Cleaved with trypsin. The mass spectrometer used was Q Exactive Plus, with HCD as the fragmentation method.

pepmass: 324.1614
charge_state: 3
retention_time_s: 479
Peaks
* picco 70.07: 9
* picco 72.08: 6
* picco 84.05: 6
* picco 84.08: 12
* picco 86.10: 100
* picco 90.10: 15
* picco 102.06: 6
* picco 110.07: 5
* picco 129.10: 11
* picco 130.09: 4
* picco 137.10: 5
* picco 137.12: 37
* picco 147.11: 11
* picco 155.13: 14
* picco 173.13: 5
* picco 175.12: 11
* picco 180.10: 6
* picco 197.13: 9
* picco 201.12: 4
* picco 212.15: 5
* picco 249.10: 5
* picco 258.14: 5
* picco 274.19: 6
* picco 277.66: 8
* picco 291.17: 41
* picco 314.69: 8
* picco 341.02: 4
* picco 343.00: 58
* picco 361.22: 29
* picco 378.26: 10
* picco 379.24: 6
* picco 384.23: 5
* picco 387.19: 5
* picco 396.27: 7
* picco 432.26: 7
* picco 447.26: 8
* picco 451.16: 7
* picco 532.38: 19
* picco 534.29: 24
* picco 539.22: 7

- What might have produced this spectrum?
  QHSDAASVR (0.99)

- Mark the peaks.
  immonium V (72.08), immonium Q-NH3 (84.05), immonium H (110.07), y1 (175.12), b2-NH3 (249.10), y2 (274.19), y3 (361.22), y4 (432.26), b4-NH3 (451.16), b5 (539.22)

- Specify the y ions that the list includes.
  y1, y2, y3 and y4.